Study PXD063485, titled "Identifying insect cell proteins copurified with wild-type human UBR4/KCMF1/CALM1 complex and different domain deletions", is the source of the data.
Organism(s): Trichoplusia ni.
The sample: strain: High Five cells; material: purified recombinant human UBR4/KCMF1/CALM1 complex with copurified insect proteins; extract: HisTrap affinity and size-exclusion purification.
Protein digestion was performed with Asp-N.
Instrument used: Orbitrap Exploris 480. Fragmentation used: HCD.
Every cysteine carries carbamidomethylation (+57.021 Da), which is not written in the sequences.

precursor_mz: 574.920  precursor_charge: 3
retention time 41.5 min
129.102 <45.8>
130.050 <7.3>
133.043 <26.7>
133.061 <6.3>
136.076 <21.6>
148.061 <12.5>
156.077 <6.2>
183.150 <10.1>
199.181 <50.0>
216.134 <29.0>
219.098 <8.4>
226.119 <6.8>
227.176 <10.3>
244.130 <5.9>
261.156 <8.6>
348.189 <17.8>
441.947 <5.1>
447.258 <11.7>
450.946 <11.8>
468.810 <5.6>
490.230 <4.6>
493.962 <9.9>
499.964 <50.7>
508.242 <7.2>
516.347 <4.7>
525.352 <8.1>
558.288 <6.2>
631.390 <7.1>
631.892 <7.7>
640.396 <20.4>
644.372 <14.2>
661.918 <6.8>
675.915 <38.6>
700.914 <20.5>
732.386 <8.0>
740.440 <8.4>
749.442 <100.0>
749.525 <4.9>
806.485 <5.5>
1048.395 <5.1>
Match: DKYTYCCGVEVSKN - 99%
Mods: only the fixed ones | Formula: C72H111N19O26S2 | Theoretical neutral mass: 1721.7389 Da | Matched intensity: 26% | Precursor neutral mass: 1721.738 Da | Residues the ladder does not order: D1-K2, Y3-T4, Y5-C7, V9-E10
Marked peaks:
133.043  imm C(cam)
133.061  y1
136.076  imm Y
216.134  a2
226.119  b2-H2O
244.130  b2
261.156  y2
348.189  y3
447.258  y4
490.230  b4-H2O
508.242  b4
558.288  y5-H2O
732.386  y7
1048.395  b8